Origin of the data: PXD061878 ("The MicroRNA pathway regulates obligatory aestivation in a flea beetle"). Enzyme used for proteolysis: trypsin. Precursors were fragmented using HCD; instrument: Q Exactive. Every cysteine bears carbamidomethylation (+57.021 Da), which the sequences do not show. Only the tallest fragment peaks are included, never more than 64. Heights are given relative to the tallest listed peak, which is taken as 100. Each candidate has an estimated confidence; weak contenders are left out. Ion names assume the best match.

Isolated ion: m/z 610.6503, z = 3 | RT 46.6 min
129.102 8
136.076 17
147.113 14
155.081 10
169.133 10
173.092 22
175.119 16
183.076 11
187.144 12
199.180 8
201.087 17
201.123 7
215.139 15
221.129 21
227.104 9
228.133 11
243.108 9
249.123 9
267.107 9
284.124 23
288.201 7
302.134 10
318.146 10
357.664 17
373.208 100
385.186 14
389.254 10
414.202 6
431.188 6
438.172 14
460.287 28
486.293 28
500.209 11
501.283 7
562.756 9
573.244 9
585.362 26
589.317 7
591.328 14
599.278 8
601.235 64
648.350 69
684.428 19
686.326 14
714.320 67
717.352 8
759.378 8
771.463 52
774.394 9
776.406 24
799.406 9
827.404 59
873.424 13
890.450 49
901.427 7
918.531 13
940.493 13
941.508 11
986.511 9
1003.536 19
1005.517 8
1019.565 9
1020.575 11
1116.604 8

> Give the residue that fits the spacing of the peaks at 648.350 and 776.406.
Between the peaks lies a gap of 128.056, matching glutamine (Q), for which the residue mass is 128.059.

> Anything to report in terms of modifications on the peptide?
Negative.

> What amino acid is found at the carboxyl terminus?
R, that is, arginine.

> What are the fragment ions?
y1 +R 175.119
y2 +L 288.201
y3 +T 389.254
y4 +A 460.287
y5 +M 591.328
y6 +G 648.350
y7 +Q 776.406
y8 +N 890.450
y9 +L 1003.536
b2 +HE 267.107
b4 +GN 438.172
b5 +Y 601.235
b6 +L 714.320
b6^2 357.664
b7 +L 827.404
b7^2 414.202
b8 +L 940.493
y7-NH3 759.378
y8-NH3 873.424
y9-NH3 986.511
a5 573.244
a6 686.326
a7 799.406
internal AT-H2O 155.081
internal AT 173.092
internal TL-CO 187.144
internal TL 215.139
internal LN 228.133
internal NQ 243.108
immonium Y 136.076

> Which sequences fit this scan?
HEGNYLLLNQGMATLR
Reliability: secure
Likely also present: EATFSVVLPEK/2 at m/z 610.33, with y1 147.113, b2 201.087, b3 302.134, y3 373.208, y4 486.293, y5 585.362, y6 684.428, y7 771.463, y8 918.531